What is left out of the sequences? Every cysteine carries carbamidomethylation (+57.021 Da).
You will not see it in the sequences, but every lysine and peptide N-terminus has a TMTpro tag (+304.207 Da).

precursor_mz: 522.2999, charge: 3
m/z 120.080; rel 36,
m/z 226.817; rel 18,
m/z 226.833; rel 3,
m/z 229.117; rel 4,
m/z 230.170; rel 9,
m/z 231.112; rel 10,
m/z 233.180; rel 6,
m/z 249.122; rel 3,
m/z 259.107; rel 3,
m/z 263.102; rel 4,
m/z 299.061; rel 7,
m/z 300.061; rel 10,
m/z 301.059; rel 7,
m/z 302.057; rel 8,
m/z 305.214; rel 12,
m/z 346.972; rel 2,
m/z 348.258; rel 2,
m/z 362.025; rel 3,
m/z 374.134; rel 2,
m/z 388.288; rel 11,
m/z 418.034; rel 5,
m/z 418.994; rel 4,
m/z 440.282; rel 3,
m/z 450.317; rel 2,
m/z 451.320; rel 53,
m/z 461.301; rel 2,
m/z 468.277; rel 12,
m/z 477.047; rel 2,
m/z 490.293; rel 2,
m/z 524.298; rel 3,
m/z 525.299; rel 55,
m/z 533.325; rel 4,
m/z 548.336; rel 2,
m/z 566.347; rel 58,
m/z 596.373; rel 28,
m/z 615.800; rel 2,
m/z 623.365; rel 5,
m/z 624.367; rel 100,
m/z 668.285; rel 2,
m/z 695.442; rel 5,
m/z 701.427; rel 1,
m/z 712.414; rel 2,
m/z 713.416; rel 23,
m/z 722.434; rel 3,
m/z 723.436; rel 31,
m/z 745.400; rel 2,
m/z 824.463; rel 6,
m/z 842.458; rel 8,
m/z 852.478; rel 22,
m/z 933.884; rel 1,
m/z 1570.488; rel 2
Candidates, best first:
#1 YGVVEFDK (0.99)
Mods: only the fixed ones
Theoretical neutral mass: 1563.8794 Da
Precursor error: -1.0 ppm
Matched intensity: 75%
Bonds covered: 7 of 7
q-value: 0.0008
Protein match: Glucose-1-phosphate thymidylyltransferase (rfbA, Q6MLY3)
Residues: 147-154
Measured neutral mass: 1563.878 Da
Stretches of unproven order: none
Matched peaks:
m/z 120.080; rel 36; ion Imm-F,
m/z 226.817; rel 18; ion ?,
m/z 226.833; rel 3; ion ?,
m/z 229.117; rel 4; ion internal VE,
m/z 230.170; rel 9; ion ?,
m/z 231.112; rel 10; ion ?,
m/z 233.180; rel 6; ion ?,
m/z 249.122; rel 3; ion ?,
m/z 259.107; rel 3; ion ?,
m/z 263.102; rel 4; ion internal FD,
m/z 299.061; rel 7; ion ?,
m/z 300.061; rel 10; ion ?,
m/z 301.059; rel 7; ion ?,
m/z 302.057; rel 8; ion ?,
m/z 305.214; rel 12; ion whole tag,
m/z 346.972; rel 2; ion ?,
m/z 348.258; rel 2; ion ?,
m/z 362.025; rel 3; ion ?,
m/z 374.134; rel 2; ion ?,
m/z 388.288; rel 11; ion ?,
m/z 418.034; rel 5; ion ?,
m/z 418.994; rel 4; ion ?,
m/z 440.282; rel 3; ion a_1,
m/z 450.317; rel 2; ion ?,
m/z 451.320; rel 53; ion y_1,
m/z 461.301; rel 2; ion ?,
m/z 468.277; rel 12; ion b_1,
m/z 477.047; rel 2; ion ?,
m/z 490.293; rel 2; ion ?,
m/z 524.298; rel 3; ion ?,
m/z 525.299; rel 55; ion b_2,
m/z 533.325; rel 4; ion ?,
m/z 548.336; rel 2; ion y_2-H2O,
m/z 566.347; rel 58; ion y_2,
m/z 596.373; rel 28; ion a_3,
m/z 615.800; rel 2; ion ?,
m/z 623.365; rel 5; ion ?,
m/z 624.367; rel 100; ion b_3,
m/z 668.285; rel 2; ion ?,
m/z 695.442; rel 5; ion a_4,
m/z 701.427; rel 1; ion ?,
m/z 712.414; rel 2; ion ?,
m/z 713.416; rel 23; ion y_3,
m/z 722.434; rel 3; ion ?,
m/z 723.436; rel 31; ion b_4,
m/z 745.400; rel 2; ion ?,
m/z 824.463; rel 6; ion ?,
m/z 842.458; rel 8; ion y_4,
m/z 852.478; rel 22; ion b_5,
m/z 933.884; rel 1; ion ?,
m/z 1570.488; rel 2; ion ?

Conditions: Proteins were proteolysed with trypsin. Acquired on Orbitrap Fusion Lumos.